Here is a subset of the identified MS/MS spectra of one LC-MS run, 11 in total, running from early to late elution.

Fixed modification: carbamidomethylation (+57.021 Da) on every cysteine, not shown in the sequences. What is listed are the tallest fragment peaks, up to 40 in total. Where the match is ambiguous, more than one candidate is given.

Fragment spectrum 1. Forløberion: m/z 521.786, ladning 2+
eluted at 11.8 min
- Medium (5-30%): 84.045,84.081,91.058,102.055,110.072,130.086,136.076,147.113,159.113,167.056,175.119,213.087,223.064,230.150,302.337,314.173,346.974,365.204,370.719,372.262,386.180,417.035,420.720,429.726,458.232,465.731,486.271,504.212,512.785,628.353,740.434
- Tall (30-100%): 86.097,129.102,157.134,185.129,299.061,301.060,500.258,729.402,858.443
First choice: ALETKPNNR [0.99]
Fragment matches:
500.26 y4
157.13 a2
185.13 b2
729.40 y6
86.10 imm. L/I
858.44 y7
84.08 imm. K-NH3
230.15 int. TK
628.35 y5
420.72 y7-H2O++
175.12 y1
102.06 imm. E
314.17 b3
84.05 imm. E-H2O
429.73 y7++
512.79 precursor-H2O++
486.27 y8++
365.20 y6++
386.18 y3-NH3

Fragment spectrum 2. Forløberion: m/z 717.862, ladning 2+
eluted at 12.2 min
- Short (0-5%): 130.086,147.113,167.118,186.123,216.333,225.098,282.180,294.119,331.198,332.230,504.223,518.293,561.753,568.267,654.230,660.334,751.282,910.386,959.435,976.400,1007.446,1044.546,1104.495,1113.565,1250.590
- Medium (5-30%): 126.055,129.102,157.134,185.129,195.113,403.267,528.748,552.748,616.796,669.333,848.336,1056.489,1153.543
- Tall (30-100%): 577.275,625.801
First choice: ALPPPGSCHDAGKK [0.99]
Fragment matches:
625.80 y12++
577.28 y11++
1056.49 y10
528.75 y10++
1153.54 y11
403.27 y4
195.11 int. PP
157.13 a2
129.10 y1-H2O
185.13 b2
616.80 y12-H2O++
147.11 y1
167.12 b2-H2O
1250.59 y12
959.44 y9
282.18 b3
568.27 y11-H2O++
130.09 y1-NH3
654.23 int. PGSCHD
186.12 int. GK
332.23 y3
518.29 y5

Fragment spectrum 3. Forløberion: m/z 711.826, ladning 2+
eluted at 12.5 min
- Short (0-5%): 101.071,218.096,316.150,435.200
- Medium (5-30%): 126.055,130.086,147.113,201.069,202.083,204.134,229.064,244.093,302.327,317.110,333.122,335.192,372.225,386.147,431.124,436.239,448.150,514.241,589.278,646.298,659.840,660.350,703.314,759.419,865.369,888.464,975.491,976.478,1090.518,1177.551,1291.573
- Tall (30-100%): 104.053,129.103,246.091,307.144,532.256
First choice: MNSDSEVKPQCK [0.90]
Fragment matches:
532.26 y4
104.05 imm. M
129.10 y1-H2O
246.09 b2
307.14 y2
660.35 y5
1177.55 y10
147.11 y1
759.42 y6
975.49 y8
229.06 b2-NH3
1090.52 y9
130.09 y1-NH3
202.08 int. NS
888.46 y7
333.12 b3
514.24 y4-H2O
589.28 y10++
703.31 precursor-NH3++
448.15 b4
431.12 b4-NH3
386.15 int. PQC
646.30 y11++
317.11 int. NSD
218.10 a2
101.07 imm. Q
316.15 int. SEV
435.20 y3

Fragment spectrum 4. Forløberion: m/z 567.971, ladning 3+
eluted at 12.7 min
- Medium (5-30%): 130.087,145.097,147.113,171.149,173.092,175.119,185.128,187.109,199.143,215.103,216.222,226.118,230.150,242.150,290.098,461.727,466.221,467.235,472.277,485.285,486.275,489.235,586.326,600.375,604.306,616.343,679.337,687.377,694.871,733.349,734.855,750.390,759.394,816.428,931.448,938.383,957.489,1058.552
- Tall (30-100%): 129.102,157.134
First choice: AIETTKTGANDKPVEK [0.90]
Fragment matches:
157.13 a2
129.10 y1-H2O
185.13 b2
759.39 y14++
472.28 y4
147.11 y1
694.87 y13++
750.39 y14-H2O++
1058.55 y10
130.09 y1-NH3
600.38 y5
230.15 int. TK
957.49 y9

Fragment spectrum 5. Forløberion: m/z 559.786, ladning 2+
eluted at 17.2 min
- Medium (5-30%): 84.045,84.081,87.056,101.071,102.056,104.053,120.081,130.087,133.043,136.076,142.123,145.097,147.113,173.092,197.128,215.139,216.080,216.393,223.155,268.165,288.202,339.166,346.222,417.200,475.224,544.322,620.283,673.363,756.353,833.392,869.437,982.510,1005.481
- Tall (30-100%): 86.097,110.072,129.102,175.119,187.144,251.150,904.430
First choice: ITACEQQIR [0.99]
Fragment matches:
86.10 imm. L/I
904.43 y7
175.12 y1
187.14 a2
833.39 y6
197.13 b2-H2O
215.14 b2
673.36 y5
133.04 imm. C(cam)
544.32 y4
1005.48 y8
417.20 y6++
288.20 y2
145.10 int. TA-CO
102.06 imm. E
173.09 int. TA
101.07 imm. Q
268.17 b3-H2O
84.05 imm. E-H2O

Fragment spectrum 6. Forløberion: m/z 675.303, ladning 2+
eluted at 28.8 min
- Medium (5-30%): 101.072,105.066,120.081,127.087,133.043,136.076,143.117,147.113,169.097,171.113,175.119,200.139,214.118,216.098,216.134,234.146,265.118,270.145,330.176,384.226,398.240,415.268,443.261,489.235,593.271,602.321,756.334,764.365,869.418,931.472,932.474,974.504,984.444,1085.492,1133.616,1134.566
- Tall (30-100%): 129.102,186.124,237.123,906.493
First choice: TYTDLYNNMSK [0.99]
Fragment matches:
237.12 a2
129.10 y1-H2O
216.13 y2-H2O
1085.49 y9
136.08 imm. Y
265.12 b2
756.33 y6
869.42 y7
984.44 y8
593.27 y5
147.11 y1
234.15 y2

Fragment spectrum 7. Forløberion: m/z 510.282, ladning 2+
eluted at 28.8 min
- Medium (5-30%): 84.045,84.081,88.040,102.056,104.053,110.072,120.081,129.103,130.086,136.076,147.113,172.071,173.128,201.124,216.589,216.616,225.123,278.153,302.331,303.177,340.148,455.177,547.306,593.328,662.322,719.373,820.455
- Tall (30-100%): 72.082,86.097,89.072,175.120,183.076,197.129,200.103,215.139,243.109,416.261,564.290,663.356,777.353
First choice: AQNLTTLMK [0.99]
Fragment matches:
86.10 imm. L/I
200.10 b2
183.08 b2-NH3
820.46 y7
104.05 imm. M
129.10 y1-H2O
147.11 y1
593.33 y5
84.08 imm. K-NH3
84.05 imm. Q-NH3
278.15 y2
130.09 y1-NH3

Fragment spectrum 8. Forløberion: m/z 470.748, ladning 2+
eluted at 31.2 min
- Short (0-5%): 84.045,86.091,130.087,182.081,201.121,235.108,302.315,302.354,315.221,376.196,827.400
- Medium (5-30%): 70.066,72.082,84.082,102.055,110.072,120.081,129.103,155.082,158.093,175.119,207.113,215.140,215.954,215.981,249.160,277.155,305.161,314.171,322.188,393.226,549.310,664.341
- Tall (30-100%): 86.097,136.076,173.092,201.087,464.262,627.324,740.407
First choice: AEIYAAFR [0.99]
Fragment matches:
86.10 imm. L/I
627.32 y5
201.09 b2
173.09 a2
464.26 y4
136.08 imm. Y
740.41 y6
249.16 int. IY-CO
175.12 y1
102.06 imm. E
120.08 imm. F
393.23 y3
314.17 b3
277.16 int. IY
322.19 y2
207.11 int. YA-CO
305.16 y2-NH3
158.09 y1-NH3
235.11 int. YA
84.05 imm. E-H2O
376.20 y3-NH3

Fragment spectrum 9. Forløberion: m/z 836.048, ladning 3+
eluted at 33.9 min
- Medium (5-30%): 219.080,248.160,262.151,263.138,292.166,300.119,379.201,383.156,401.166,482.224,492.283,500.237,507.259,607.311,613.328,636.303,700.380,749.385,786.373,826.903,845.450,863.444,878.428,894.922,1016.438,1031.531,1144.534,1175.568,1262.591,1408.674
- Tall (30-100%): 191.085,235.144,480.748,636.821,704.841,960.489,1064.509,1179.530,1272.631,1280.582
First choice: SMPSDTVLNCEPGSAPYSTHISR [0.90]
Fragment matches:
960.49 y8
1272.63 y12
191.09 a2
480.75 y8++
636.82 y12++
300.12 int. PSD
500.24 int. PSDTV
1031.53 y9
1144.53 y21++
401.17 int. PSDT
507.26 y9-H2O++
700.38 y6
863.44 y7
1175.57 y11
262.15 y2
894.92 y16++
219.08 b2

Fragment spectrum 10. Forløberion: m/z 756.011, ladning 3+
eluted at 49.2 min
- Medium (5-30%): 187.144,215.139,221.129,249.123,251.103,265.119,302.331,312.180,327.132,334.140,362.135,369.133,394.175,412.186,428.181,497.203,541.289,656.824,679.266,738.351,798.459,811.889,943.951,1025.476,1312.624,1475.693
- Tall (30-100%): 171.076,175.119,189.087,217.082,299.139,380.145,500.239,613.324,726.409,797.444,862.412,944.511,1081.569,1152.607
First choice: TDYYTFYCAHFALLGMHR [0.99]
Fragment matches:
217.08 b2
944.51 y8
797.44 y7
380.15 b3
175.12 y1
1081.57 y9
299.14 int. YY-CO
862.41 y14++
500.24 y4
189.09 a2
613.32 y5
1152.61 y10
726.41 y6
738.35 y12++
943.95 y15++
811.89 y13++
327.13 int. YY
221.13 int. TF-CO
249.12 int. TF
312.18 y2
1025.48 y16++
394.18 int. YTF-H2O
541.29 y9++
1475.69 y12
265.12 int. YT
656.82 y11++
412.19 int. YTF
428.18 int. YYT
362.14 b3-H2O
369.13 int. CAH

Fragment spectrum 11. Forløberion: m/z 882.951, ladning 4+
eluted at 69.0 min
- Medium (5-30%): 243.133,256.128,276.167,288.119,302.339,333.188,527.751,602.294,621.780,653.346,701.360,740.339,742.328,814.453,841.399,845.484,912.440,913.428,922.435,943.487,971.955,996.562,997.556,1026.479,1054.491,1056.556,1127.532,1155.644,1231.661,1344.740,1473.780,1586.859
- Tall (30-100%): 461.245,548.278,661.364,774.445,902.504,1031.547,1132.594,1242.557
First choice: GMPTAHFVANTDPASFAQVIELVTEGAILSQGTR [0.99]
Fragment matches:
548.28 y5
902.50 y9
661.36 y6
1132.59 y11
1242.56 b12
774.45 y7
461.25 y4
1031.55 y10
845.48 y8
333.19 y3
1231.66 y12
841.40 b8
288.12 int. TEG
602.29 int. PASFAQ
1473.78 y14
912.44 b9
971.96 b19++
1344.74 y13
243.13 int. IE
1026.48 b10
621.78 b12++
913.43 b18-H2O++
742.33 b7
1127.53 b11
740.34 b15-H2O++
922.44 b18++
276.17 y2
256.13 int. PAS
1586.86 y15

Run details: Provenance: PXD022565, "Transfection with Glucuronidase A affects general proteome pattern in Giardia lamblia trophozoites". Material from Giardia duodenalis assemblage B was analysed. The study tests how stable transfection with a plasmid expressing a foreign gene (E. coli glucuronidase A, GusA, with a puromycin resistance marker) changes the whole proteome of Giardia lamblia WBC6 trophozoites. Untransfected and GusA-transfected trophozoites were compared by label-free shotgun proteomics with three biological replicates each and three repeat injections. Digestion of the proteins employed trypsin. Acquisition details: instrument Q Exactive HF, fragmentation HCD.